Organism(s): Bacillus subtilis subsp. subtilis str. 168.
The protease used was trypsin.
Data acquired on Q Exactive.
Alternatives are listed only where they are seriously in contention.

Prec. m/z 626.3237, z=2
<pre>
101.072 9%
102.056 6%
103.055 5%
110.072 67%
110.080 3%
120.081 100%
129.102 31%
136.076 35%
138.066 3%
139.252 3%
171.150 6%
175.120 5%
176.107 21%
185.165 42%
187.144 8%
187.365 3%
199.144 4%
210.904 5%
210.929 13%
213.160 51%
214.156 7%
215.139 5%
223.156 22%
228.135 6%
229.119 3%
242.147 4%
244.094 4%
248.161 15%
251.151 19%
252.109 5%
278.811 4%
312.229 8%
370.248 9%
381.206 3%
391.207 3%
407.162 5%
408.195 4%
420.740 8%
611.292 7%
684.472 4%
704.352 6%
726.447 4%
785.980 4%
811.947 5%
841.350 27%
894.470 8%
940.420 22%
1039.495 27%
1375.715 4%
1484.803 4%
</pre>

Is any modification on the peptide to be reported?
No, nothing to report.

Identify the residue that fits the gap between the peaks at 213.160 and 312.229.
Difference 99.069, in line with valine (V) (residue mass 99.068).

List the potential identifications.
VLVVDDSAFMR
Probability correct: 0.99

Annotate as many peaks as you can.
120.081  imm(F)
171.150  VV-CO internal
175.120  y1
185.165  a2
199.144  VV internal
213.160  b2
312.229  b3
611.292  y5
841.350  y7
940.420  y8
1039.495  y9

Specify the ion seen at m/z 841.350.
m/z 841.350 = y7; the last 7 residues (DDSAFMR), charge 1+.